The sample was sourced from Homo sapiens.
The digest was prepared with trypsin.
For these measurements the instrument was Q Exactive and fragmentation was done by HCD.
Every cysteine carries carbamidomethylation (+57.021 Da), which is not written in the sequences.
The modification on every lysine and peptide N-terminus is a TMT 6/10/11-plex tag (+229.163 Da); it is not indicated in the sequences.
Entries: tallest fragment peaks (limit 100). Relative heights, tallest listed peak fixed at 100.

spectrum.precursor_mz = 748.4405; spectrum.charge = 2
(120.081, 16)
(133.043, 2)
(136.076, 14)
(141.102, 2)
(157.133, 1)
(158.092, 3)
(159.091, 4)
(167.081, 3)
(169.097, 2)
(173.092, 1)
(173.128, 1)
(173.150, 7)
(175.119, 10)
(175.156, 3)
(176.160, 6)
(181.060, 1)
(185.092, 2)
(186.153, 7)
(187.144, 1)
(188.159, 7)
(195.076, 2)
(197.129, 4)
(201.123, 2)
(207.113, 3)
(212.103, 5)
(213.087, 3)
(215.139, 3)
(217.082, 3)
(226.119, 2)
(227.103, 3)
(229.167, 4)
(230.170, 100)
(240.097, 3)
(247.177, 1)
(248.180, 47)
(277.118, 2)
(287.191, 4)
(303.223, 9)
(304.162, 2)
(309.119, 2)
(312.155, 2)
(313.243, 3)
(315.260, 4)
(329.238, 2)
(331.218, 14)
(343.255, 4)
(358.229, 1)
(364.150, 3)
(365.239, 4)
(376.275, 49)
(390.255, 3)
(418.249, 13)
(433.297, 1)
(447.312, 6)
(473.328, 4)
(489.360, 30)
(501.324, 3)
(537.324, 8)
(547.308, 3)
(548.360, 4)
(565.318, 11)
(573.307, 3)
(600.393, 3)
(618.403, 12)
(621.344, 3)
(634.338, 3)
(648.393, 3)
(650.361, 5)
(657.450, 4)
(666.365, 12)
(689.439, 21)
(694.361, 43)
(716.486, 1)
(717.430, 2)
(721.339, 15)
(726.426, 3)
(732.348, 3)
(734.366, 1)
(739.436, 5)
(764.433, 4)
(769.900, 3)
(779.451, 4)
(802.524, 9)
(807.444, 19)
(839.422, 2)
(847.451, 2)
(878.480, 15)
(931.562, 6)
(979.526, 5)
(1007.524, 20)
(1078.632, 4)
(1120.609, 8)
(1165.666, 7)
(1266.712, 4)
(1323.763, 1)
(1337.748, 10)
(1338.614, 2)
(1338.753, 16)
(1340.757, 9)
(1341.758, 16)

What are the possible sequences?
{"TSFEIAELK": 0.99}

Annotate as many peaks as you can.
120.081 imm. F; 230.170 intact tag; 277.118 internal FE; 303.223 a1; 331.218 b1; 364.150 internal SFE; 376.275 y1; 390.255 a2; 418.249 b2; 489.360 y2; 537.324 a3; 547.308 b3-H2O; 565.318 b3; 600.393 y3-H2O; 618.403 y3; 666.365 a4; 689.439 y4; 694.361 b4; 739.436 precursor-H2O²⁺; 779.451 a5; 802.524 y5; 807.444 b5; 878.480 b6; 931.562 y6; 979.526 a7; 1007.524 b7; 1078.632 y7; 1120.609 b8; 1165.666 y8

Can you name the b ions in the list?
b1, b2, b3, b4, b5, b6, b7 and b8.

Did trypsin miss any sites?
Count: 0.